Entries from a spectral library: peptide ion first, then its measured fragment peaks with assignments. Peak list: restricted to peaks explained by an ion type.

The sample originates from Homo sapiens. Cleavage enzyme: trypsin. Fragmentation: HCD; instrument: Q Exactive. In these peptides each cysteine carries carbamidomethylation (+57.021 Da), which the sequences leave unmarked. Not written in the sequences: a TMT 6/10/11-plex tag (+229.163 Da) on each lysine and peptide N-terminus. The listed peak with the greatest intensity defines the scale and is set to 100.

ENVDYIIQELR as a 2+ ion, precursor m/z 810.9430
101.071   13 "imm. Q" / 102.055   33 "imm. E" / 136.076   30 "imm. Y" / 158.093   12 "y1-NH3+" / 175.119   41 "y1+" / 230.171   100 "whole tag"
288.203   31 "y2+" / 331.218   14 "a1+" / 359.213   22 "b1+" / 687.352   46 "b4+" / 850.415   35 "b5+" / 934.541   36 "y7+"
963.501   31 "b6+" / 1049.567   12 "y8+" / 1076.585   14 "b7+" / 1262.679   11 "y10+"
How sure: 0.99

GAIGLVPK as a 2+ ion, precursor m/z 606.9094
230.171   100 "whole tag" / 287.192   7 "b1+" / 330.235   8 "a2+" / 358.230   12 "b2+" / 376.276   31 "y1+" / 443.320   4 "a3+"
471.314   9 "b3+" / 473.330   43 "y2+" / 528.335   16 "b4+" / 572.399   16 "y3+" / 613.426   8 "a5+" / 641.420   25 "b5+"
712.496   4 "a6+" / 740.489   15 "b6+"
How sure: 0.99